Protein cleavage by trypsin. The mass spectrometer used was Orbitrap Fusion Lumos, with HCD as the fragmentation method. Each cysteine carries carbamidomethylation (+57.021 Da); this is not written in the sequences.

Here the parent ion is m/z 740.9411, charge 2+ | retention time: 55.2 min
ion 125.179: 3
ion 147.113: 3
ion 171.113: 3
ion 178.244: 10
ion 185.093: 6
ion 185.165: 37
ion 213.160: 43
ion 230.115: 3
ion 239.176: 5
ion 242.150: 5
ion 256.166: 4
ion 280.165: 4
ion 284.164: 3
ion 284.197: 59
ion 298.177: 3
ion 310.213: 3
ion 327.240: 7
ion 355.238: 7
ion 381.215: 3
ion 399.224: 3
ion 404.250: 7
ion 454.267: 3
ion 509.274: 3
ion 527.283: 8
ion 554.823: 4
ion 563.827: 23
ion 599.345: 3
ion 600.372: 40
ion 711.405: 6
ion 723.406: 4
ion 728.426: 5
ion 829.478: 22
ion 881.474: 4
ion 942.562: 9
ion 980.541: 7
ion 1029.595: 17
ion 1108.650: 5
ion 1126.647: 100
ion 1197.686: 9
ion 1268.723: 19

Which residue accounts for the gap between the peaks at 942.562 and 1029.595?
The gap is 87.033, which matches serine (S), residue mass 87.032.

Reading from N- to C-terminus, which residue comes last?
K, lysine.

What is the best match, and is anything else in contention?
LVAAPSLTQPVSAVK
Conf.: secure, 99%

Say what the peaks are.
147.113 y1, 404.250 y4, 600.372 y6, 728.426 y7, 829.478 y8, 942.562 y9, 1029.595 y10, 1126.647 y11, 563.827 y11^2, 1197.686 y12, 599.345 y12^2, 1268.723 y13, 213.160 b2, 284.197 b3, 355.238 b4, 711.405 y7-NH3, 554.823 y11-H2O^2, 185.165 a2, 327.240 a4, 171.113 internal VA, 185.093 internal PS, 230.115 internal TQ, 242.150 internal VAA, 280.165 internal PSL-H2O, 298.177 internal PSL, 399.224 internal PSLT, 454.267 internal PVSAV, 527.283 internal PSLTQ

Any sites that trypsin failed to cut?
None present.